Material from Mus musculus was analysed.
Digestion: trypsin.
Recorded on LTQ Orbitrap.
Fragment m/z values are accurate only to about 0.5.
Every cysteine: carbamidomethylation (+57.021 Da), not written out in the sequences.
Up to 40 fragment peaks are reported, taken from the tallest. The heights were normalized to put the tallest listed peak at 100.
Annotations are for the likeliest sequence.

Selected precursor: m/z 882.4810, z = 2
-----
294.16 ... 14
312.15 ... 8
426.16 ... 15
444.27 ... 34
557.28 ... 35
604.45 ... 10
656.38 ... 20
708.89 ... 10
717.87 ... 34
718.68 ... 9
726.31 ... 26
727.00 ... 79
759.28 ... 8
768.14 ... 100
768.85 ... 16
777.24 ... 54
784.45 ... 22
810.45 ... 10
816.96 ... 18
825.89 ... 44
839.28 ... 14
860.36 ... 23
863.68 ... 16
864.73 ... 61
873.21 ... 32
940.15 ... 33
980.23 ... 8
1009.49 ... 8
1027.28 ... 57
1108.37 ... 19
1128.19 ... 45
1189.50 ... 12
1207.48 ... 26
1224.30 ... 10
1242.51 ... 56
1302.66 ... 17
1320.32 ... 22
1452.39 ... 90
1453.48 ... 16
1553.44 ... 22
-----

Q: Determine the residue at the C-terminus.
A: Lysine, K.

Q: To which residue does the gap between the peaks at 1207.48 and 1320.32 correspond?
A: Subtraction gives 112.84, which matches the residue mass of leucine or isoleucine (L/I) (113.08).

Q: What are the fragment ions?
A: 444.27 [y3] | 557.28 [y4] | 656.38 [y5] | 784.45 [y6] | 940.15 [y8] | 1027.28 [y9] | 1128.19 [y10] | 1242.51 [y11] | 1452.39 [y13] | 727.00 [y13 2+] | 1553.44 [y14] | 777.24 [y14 2+] | 825.89 [y15 2+] | 312.15 [b3] | 980.23 [b10] | 1108.37 [b11] | 1207.48 [b12] | 1320.32 [b13] | 426.16 [y3-H2O] | 1224.30 [y11-H2O] | 717.87 [y13-H2O 2+] | 816.96 [y15-H2O 2+] | 294.16 [b3-H2O] | 1189.50 [b12-H2O] | 1302.66 [b13-H2O] | 873.21 [parent-H2O 2+] | 1453.48 [y13 isotope]

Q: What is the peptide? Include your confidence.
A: {"IPTPLNTSGVQVICMK(+6.02)": 0.99}

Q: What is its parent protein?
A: AP-2 complex subunit mu (Ap2m1, P84091), residues 324 to 339.

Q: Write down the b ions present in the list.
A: b3, b10, b11, b12 and b13.